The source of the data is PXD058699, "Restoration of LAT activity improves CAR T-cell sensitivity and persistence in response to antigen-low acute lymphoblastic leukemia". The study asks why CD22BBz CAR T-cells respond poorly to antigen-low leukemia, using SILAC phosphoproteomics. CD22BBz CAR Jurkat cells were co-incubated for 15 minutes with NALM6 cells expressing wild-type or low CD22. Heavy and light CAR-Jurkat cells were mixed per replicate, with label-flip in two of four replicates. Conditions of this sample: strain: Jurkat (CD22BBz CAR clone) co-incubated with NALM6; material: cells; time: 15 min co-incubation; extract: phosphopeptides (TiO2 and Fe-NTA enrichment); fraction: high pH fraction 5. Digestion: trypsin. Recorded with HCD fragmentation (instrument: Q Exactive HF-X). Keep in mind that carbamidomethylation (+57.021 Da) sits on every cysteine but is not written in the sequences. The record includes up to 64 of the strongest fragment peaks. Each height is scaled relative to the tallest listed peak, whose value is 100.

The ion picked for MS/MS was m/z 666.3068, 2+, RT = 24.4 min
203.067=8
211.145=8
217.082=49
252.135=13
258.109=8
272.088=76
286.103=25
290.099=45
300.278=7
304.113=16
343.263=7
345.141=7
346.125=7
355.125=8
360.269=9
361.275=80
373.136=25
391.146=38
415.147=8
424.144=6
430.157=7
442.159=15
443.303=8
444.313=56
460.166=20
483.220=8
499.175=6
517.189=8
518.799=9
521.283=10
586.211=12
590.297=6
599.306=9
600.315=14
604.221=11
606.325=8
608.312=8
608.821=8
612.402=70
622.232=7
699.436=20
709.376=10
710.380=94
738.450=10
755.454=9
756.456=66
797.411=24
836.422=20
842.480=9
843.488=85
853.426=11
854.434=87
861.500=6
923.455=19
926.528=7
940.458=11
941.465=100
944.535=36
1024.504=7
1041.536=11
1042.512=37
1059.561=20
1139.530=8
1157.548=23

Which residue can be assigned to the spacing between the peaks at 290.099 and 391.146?
The difference is 101.047, which corresponds to threonine (T), residue mass 101.048.

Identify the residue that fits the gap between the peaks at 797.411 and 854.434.
The spacing comes out at 57.023. That corresponds to glycine (G), residue mass 57.021.

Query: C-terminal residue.
Residue: lysine (K).

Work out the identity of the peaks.
361.275 is y3, 710.380 is y6, 797.411 is y7, 854.434 is y8, 941.465 is y9, 1042.512 is y10, 1157.548 is y11, 290.099 is b3, 391.146 is b4, 622.232 is b7, 343.263 is y3-18, 444.313 is y4-98, 612.402 is y6-98, 699.436 is y7-98, 756.456 is y8-98, 836.422 is y8-18, 843.488 is y9-98, 923.455 is y9-18, 944.535 is y10-98, 1024.504 is y10-18, 1059.561 is y11-98, 1139.530 is y11-18, 272.088 is b3-18, 373.136 is b4-18, 460.166 is b5-18, 517.189 is b6-18, 604.221 is b7-18, 203.067 is internal-SD, 211.145 is internal-PL, 217.082 is internal-DT, 286.103 is internal-SDT-18, 304.113 is internal-SDT

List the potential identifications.
SSDTSGSPAT(ph)PLK(+4)
Reliability: confident
Alternative assignments: n/a

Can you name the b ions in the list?
b3, b4 and b7.

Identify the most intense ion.
What appears at m/z 941.465 is y9, namely the last 9 residues (SGSPATPLK), charge 1+.

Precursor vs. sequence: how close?
A theoretical m/z of 666.3051 puts the error at +2.6 ppm.

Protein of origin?
Amyloid beta A4 precursor protein-binding family B member 1-interacting protein (APBB1IP, Q7Z5R6), residues 525 to 537.